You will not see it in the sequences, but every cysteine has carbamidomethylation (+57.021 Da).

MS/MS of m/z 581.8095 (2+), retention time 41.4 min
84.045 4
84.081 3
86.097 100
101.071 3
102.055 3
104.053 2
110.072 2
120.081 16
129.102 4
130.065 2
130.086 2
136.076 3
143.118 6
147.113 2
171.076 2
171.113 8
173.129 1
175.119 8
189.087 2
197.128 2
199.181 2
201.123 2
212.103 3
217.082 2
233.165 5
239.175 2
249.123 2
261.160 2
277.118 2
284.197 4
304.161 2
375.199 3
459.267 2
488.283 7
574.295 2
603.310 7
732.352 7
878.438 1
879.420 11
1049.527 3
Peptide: IGIFQ[Deamidated]DLAER
Estimated probability: 0.99
Could also be: none close
PTMs: deamidation on Q5; Formula: C52H83N13O17; Monoisotopic mass: 1161.6030 Da; Error: +1.3 ppm; Share of listed intensity explained: 82%; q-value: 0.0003; Protein: RNA chaperone ProQ (proQ, B6ELC5); Position in protein: 36-45; Stretches of unproven order: none
Peak identities: 175.119 is y1; 304.161 is y2; 375.199 is y3; 488.283 is y4; 603.310 is y5; 732.352 is y6; 879.420 is y7; 1049.527 is y9; 171.113 is b2; 284.197 is b3; 143.118 is a2; 233.165 is int. IF-CO; 249.123 is int. FQ[Deamidated]-CO; 261.160 is int. IF; 277.118 is int. FQ[Deamidated]; 84.045 is immonium E-H2O; 86.097 is immonium L/I; 102.055 is immonium E; 120.081 is immonium F

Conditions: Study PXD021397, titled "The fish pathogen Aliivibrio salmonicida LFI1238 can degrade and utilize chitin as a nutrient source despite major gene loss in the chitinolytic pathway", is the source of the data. Species sampled: Aliivibrio salmonicida LFI1238. Digestion: trypsin. Mass spectrometer: Q Exactive. Fragmentation method: HCD.